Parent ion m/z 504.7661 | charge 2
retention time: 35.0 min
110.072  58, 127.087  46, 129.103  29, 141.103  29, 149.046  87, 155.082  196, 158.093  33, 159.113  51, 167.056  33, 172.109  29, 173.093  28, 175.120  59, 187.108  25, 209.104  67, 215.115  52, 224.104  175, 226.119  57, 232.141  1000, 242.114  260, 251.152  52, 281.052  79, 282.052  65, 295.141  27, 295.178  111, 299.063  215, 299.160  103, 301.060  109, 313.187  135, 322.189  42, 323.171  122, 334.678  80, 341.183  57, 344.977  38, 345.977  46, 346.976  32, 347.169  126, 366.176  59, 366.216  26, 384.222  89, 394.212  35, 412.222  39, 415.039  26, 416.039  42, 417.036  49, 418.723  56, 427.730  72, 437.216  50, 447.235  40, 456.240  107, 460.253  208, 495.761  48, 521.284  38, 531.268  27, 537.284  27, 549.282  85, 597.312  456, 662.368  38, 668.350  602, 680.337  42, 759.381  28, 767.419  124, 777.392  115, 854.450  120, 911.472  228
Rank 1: PGSVAHLDGR
Estimated confidence: 0.99
PTMs: none | Precursor error: +2.8 ppm | Matched intensity: 80% | Cleavages seen: 9 of 9 | Source protein: Pro-interleukin-16 (IL16, Q14005) | Position in protein: 389-398 | Measured neutral mass: 1007.518 Da | Residues the ladder does not order: none
Peaks accounted for:
y1+: 175.120
y2+: 232.141
y3+: 347.169
y4+: 460.253
y5+: 597.312
y5++: 299.160
y6+: 668.350
y6++: 334.678
y7+: 767.419
y8+: 854.450
y8++: 427.730
y9+: 911.472
y9++: 456.240
b2+: 155.082
b3+: 242.114
b4+: 341.183
b5+: 412.222
b6+: 549.282
b7+: 662.368
b8+: 777.392
y1-NH3+: 158.093
y2-NH3+: 215.115
y8-H2O++: 418.723
y9-H2O++: 447.235
b3-H2O+: 224.104
b4-H2O+: 323.171
b5-H2O+: 394.212
b6-H2O+: 531.268
b8-H2O+: 759.381
a2+: 127.087
a4+: 313.187
a6+: 521.284
precursor-H2O++: 495.761
int(SV-CO): 159.113
int(SV): 187.108
int(AH): 209.104
int(HL): 251.152
int(AHL): 322.189
int(HLD): 366.176
int(AHLD): 437.216
imm(H): 110.072

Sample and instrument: Sampled organism(s): Homo sapiens. How were the ions fragmented? By HCD.